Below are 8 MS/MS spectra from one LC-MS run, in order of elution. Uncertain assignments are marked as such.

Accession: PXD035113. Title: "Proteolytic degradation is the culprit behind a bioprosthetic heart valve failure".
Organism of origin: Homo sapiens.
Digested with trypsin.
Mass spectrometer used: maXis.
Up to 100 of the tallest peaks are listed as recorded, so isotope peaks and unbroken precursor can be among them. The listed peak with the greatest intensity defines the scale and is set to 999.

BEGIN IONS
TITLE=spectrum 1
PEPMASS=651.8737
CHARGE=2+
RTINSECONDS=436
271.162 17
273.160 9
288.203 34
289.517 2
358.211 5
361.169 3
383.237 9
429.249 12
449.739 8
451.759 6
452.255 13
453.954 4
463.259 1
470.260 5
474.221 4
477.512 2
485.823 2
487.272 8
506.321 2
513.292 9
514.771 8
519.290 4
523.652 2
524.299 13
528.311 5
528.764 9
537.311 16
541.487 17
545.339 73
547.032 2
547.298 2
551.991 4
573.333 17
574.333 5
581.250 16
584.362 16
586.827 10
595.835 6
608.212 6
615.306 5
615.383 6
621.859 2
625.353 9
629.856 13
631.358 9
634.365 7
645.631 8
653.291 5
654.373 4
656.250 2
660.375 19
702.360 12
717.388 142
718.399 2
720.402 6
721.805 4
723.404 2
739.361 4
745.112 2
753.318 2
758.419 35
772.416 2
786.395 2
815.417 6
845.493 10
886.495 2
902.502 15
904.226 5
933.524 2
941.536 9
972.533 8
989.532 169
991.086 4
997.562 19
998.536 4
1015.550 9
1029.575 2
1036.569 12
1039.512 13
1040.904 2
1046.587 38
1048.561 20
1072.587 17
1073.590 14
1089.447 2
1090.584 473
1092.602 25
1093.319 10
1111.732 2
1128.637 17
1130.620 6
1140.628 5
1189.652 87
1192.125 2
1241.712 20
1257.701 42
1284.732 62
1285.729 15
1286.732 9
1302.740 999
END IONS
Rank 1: LVTSK[Carbamidomethyl]GDKELR
Confidence in the match: 0.75
Also possible: anything else [0.25]
Observed mass: 1301.733 Da
Ions assigned:
y2: 288.203
y4: 545.339
y5: 660.375
y6: 717.388
y7: 902.502
y7²⁺: 451.759
y8: 989.532
y9: 1090.584
y10: 1189.652
b8: 886.495
b9: 1015.550
b10: 1128.637
y4-NH3: 528.311
y9-H2O: 1072.587
precursor: 1302.740
y9-H2O iso1: 1073.590

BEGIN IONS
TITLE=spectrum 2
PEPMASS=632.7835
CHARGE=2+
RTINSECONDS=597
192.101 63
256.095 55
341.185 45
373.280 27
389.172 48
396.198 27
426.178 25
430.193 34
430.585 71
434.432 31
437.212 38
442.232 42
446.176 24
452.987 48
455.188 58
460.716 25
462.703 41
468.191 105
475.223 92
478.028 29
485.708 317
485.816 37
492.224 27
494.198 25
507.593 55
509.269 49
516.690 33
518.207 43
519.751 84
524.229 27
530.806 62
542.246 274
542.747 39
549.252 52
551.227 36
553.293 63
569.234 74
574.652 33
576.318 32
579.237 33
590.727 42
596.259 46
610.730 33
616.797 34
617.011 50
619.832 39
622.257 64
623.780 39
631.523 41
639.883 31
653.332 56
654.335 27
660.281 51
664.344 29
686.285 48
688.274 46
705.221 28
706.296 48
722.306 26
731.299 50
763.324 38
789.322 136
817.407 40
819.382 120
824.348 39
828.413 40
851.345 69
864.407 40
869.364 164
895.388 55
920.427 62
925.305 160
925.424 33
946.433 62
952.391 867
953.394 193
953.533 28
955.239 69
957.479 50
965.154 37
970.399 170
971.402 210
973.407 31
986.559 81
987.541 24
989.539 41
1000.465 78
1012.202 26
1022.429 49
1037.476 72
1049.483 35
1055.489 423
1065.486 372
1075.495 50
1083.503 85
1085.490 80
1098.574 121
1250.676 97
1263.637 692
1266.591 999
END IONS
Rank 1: YTHGHGSETLY
Confidence in the match: 0.98
Also possible: nothing close
Formula: C56H77N15O19
Precursor mass error: +0.3 ppm
Matched intensity: 31%
Protein's organism: Homo sapiens
Observed mass: 1263.552 Da
Ions assigned:
y9: 1000.465
b5: 596.259
b8: 869.364
b9: 970.399
b9²⁺: 485.708
b10: 1083.503
b10²⁺: 542.246
b7-H2O: 722.306
b8-H2O: 851.345
b8-H2O²⁺: 426.178
b9-H2O: 952.391
b10-H2O: 1065.486
precursor-H2O²⁺: 623.780
int HGHG: 389.172
b10²⁺ iso1: 542.747
b9-H2O iso1: 953.394

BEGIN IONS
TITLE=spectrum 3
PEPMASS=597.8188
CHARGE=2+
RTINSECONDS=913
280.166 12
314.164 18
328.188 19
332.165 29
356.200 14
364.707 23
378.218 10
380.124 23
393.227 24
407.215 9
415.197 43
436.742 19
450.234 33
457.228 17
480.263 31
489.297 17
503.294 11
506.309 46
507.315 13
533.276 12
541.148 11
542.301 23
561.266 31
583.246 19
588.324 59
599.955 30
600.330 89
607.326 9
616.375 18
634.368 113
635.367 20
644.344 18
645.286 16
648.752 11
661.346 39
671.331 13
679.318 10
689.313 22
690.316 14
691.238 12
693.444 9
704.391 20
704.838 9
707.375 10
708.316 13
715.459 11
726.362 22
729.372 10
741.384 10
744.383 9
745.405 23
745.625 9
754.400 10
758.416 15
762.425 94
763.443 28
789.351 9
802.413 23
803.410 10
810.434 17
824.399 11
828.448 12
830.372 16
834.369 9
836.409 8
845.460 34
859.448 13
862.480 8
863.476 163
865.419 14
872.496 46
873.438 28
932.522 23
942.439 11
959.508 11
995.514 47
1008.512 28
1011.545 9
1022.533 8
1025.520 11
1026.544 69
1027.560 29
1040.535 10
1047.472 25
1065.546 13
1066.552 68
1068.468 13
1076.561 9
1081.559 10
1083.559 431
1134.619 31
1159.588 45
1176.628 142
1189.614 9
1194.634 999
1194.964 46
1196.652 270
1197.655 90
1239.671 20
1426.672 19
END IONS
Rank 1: not identified
Observed mass: 1193.623 Da

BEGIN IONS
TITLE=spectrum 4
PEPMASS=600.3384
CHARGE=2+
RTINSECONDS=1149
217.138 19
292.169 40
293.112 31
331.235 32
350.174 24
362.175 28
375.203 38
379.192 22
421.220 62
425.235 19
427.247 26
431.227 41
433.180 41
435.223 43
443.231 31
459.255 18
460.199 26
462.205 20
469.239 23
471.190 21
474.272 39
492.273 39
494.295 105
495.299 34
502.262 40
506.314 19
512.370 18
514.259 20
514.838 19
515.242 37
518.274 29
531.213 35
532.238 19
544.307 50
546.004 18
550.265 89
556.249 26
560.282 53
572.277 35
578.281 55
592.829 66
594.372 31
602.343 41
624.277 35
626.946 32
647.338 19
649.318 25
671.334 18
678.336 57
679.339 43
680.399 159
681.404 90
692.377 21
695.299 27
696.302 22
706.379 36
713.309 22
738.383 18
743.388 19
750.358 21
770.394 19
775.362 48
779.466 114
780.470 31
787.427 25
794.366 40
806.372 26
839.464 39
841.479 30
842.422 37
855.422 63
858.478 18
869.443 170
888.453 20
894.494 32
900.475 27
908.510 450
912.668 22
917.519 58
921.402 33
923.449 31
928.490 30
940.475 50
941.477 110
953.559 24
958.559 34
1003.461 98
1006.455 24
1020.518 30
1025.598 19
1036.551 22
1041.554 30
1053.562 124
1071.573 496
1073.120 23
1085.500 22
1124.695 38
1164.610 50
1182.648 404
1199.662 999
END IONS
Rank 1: KYEVSVYALK
Confidence in the match: 0.99
Also possible: nothing close
Formula: C57H90N12O16
Precursor mass error: +2.1 ppm
Matched intensity: 50%
Protein's organism: Homo sapiens
Observed mass: 1198.662 Da
Ions assigned:
y3: 331.235
y4: 494.295
y6: 680.399
y7: 779.466
y8: 908.510
y9: 1071.573
b2: 292.169
b6: 706.379
b7: 869.443
b7²⁺: 435.223
b8: 940.475
b9: 1053.562
b4-H2O: 502.262
b8-NH3: 923.449
b9-H2O²⁺: 518.274
precursor: 1199.662
int SVY: 350.174
y4 iso1: 495.299
y6 iso1: 681.404
y7 iso1: 780.470

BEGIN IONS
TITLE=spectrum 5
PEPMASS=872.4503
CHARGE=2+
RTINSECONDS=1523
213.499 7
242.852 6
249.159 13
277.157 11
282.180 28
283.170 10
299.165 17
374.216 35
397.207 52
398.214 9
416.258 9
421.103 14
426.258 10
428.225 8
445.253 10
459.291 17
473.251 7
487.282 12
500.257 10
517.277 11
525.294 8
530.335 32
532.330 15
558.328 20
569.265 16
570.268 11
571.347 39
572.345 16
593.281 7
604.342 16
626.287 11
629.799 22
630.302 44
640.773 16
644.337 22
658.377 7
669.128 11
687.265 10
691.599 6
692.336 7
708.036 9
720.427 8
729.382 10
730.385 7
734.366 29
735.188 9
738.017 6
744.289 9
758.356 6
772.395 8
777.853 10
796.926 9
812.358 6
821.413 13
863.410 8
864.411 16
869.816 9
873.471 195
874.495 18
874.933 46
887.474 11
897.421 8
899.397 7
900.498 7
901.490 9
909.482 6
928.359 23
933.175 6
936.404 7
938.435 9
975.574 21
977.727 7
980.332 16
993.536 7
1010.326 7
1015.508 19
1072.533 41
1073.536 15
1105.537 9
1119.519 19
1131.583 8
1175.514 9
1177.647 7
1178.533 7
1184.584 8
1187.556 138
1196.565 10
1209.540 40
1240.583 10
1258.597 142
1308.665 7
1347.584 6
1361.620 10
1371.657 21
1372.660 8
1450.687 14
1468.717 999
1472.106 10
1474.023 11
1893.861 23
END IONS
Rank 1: LYPIANGNN[Deamidated]QSPVDIK
Confidence in the match: 0.40
Also possible: LYPIANGN[Deamidated]NQSPVDIK [0.35]; LYPIANGNNQ[Deamidated]SPVDIK [0.15]; anything else [0.10]
Protein's organism: Homo sapiens
Observed mass: 1742.886 Da
Ions assigned, taking the likeliest candidate:
y5: 571.347
y6: 658.377
y9: 1015.508
y10: 1072.533
y14²⁺: 734.366
b2: 277.157
b4: 487.282
b5: 558.328
b7: 729.382
y12-NH3: 1240.583
a2: 249.159
a5: 530.335
y5 iso1: 572.345
b7 iso1: 730.385
y10 iso1: 1073.536

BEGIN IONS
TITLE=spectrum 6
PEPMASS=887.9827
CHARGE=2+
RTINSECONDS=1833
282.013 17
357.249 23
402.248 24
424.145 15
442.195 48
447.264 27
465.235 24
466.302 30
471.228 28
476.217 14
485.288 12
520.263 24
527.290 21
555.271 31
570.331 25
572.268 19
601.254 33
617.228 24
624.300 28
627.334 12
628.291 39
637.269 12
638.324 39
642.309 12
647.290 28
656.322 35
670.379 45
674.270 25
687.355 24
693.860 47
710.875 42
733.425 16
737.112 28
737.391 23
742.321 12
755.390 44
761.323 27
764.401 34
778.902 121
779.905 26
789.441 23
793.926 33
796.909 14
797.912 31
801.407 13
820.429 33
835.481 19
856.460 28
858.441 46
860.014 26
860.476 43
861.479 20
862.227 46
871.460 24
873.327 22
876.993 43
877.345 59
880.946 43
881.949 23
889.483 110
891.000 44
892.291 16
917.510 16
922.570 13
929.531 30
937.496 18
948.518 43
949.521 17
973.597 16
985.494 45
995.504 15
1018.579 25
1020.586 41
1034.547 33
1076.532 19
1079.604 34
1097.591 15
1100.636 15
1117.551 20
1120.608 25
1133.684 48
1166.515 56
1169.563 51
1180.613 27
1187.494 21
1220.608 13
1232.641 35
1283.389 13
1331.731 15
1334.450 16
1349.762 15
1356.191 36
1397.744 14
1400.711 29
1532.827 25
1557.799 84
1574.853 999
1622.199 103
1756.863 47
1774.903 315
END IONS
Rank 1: TVPESQLTVSQFTLPK
Confidence in the match: 0.45
Also possible: anything else [0.55]
Observed mass: 1773.951 Da
Ions assigned:
y3: 357.249
y6: 733.425
y9: 1020.586
y14: 1574.853
b6: 642.309
b7: 755.390
y12-NH3: 1331.731
y14-NH3: 1557.799
b6-H2O: 624.300
b7-H2O: 737.391
b9-H2O: 937.496
b13-H2O: 1400.711
int PESQ: 442.195
int PESQLT: 656.322

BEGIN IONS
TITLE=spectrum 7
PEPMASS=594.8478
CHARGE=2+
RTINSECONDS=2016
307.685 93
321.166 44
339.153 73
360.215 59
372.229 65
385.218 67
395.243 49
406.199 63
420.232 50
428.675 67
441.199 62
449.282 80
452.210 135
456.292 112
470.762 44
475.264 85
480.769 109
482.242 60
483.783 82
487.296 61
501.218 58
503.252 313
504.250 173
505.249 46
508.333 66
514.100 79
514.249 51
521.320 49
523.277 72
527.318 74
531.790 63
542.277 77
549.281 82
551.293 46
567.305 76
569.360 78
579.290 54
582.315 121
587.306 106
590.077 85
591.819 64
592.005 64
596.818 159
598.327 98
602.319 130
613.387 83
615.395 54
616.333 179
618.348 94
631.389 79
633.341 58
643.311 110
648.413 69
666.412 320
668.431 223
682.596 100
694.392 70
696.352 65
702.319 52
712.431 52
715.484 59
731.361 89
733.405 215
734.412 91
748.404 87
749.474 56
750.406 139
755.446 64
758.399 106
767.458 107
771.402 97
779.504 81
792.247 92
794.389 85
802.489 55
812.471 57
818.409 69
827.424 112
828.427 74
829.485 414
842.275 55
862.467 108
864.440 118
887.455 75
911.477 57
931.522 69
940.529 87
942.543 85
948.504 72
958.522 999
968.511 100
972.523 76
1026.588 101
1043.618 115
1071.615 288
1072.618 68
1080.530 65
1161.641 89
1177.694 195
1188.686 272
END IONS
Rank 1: VKVEPLYELV
Confidence in the match: 0.99
Also possible: nothing close
Formula: C57H93N11O16
Precursor mass error: +0.7 ppm
Matched intensity: 37%
Protein's organism: Homo sapiens
Observed mass: 1187.681 Da
Ions assigned:
y3: 360.215
y4: 523.277
y6: 733.405
y7: 862.467
b6: 666.412
b7: 829.485
b8: 958.522
b9: 1071.615
y5-H2O: 618.348
b6-H2O: 648.413
b7-NH3: 812.471
b8-H2O: 940.529
b8-H2O²⁺: 470.762
a9: 1043.618
precursor: 1188.686
int LYE: 406.199
int EPLY: 503.252
int PLYEL: 616.333
y6 iso1: 734.412
b9 iso1: 1072.618

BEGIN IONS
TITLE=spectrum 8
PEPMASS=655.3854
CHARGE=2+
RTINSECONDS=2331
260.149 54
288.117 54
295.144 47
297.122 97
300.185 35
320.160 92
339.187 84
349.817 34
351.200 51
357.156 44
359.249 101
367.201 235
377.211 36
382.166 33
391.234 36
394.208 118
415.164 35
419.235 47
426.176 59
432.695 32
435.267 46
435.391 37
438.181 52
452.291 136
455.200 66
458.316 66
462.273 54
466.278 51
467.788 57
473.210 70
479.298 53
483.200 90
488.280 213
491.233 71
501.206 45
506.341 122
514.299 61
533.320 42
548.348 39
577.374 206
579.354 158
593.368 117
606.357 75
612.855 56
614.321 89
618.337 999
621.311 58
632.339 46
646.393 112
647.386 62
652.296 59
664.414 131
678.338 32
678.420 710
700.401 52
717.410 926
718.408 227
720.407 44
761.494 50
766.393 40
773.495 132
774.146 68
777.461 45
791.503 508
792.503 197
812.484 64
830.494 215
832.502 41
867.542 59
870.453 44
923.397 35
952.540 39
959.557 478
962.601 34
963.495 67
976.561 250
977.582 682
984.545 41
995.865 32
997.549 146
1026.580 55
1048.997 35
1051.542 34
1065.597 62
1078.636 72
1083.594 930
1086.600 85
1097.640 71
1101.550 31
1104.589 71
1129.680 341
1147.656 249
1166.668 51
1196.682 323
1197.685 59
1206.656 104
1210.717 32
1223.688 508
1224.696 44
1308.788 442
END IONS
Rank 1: LLGN[Ammonia-loss]VLVC[Carbamidomethyl]VLAR
Confidence in the match: 0.75
Also possible: anything else [0.25]
Observed mass: 1308.756 Da
Ions assigned:
y4: 458.316
y5: 618.337
y6: 717.410
y7: 830.494
y9: 1026.580
y10: 1083.594
y11: 1196.682
b6: 593.368
b5-H2O: 462.273
int LGN[Ammonia-loss]V: 367.201
y6 iso1: 718.408
y11 iso1: 1197.685